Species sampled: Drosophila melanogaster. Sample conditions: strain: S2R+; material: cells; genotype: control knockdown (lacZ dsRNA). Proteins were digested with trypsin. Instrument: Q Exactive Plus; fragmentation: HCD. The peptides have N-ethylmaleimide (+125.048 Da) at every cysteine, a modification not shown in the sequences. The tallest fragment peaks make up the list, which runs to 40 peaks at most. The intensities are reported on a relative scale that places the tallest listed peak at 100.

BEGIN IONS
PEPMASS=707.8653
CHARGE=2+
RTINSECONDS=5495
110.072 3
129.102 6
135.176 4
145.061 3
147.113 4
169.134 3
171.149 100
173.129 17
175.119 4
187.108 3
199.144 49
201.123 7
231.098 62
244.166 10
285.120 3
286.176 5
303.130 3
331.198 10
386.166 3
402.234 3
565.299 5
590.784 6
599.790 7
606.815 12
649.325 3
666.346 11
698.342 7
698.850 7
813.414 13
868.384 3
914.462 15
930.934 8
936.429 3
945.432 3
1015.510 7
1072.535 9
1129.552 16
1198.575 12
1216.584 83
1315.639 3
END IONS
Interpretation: VVSGGTTFTYASPK (99%)
Elemental formula: C64H99N15O21
Calculated mass: 1413.7140 Da
Precursor mass error: +1.4 ppm
Share of listed intensity explained: 70%
Cleavages seen: 12 of 13
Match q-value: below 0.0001
Observed mass: 1413.716 Da
Peak annotations: 129.102 [y1-18]; 145.061 [internal SG]; 147.113 [y1]; 171.149 [a2]; 187.108 [internal VS]; 199.144 [b2]; 244.166 [y2]; 286.176 [b3]; 303.130 [internal SGGT]; 331.198 [y3]; 402.234 [y4]; 565.299 [y5]; 599.790 [y12-18^2+]; 649.325 [y6-17]; 666.346 [y6]; 813.414 [y7]; 914.462 [y8]; 1015.510 [y9]; 1072.535 [y10]; 1129.552 [y11]; 1198.575 [y12-18]; 1216.584 [y12]